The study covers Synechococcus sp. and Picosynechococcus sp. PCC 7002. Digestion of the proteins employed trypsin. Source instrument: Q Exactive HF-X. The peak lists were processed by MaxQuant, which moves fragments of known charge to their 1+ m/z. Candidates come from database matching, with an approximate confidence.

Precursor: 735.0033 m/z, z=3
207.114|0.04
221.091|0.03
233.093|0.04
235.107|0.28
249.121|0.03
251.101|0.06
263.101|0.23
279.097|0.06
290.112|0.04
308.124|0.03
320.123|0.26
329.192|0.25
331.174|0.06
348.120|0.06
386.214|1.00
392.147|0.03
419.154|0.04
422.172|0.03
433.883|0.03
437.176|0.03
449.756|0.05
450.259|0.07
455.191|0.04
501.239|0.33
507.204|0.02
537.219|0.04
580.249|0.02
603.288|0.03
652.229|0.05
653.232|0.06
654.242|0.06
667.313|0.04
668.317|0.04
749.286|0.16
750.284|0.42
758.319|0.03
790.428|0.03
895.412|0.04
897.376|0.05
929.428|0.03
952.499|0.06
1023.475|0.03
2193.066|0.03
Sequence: LM[+15.9949]PDKKDFGYSFPC[+57.0215]DGPGR
Certainty: 60%
Neutral mass: 2201.988 Da
Ions assigned: 290.112 is int(GYS-H2O), 308.124 is int(GYS), 320.123 is int(DFG), 329.192 is y3+, 386.214 is y4+, 455.191 is b4-H2O+, 501.239 is y5+, 758.319 is y7+